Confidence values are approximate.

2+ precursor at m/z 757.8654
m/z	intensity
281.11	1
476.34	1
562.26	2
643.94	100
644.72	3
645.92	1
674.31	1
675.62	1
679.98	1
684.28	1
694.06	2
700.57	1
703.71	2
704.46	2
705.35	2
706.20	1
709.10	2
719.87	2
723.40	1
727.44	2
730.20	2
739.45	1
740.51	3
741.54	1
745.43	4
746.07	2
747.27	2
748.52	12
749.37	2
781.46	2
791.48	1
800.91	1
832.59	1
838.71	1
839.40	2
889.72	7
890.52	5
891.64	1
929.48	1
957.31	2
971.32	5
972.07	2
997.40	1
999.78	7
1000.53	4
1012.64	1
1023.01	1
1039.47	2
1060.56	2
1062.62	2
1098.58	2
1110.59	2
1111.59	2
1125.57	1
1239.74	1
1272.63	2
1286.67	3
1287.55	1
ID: DIPEDLQDLAEEK
Chance of being right: 0.99
Alternative assignments: nothing close
Mods: none
Chemical formula: C64H103N15O27
Calculated monoisotopic mass: 1513.7148 Da
Matched intensity: 55%
Cleavages seen: 4 of 12
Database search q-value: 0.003
Ions assigned: {"643.94": "y11(2+)", "748.52": "parent-H2O(2+)", "1286.67": "y11", "1110.59": "b10", "704.46": "y6", "1060.56": "y9", "1111.59": "b10+i", "1287.55": "y11+i"}

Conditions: Species in the dataset: Bathymodiolus thermophilus and Bathymodiolus azoricus. Sample conditions: material: gill tissue. The protease used was trypsin. Fragment masses are of low resolution, good to about 0.5 m/z.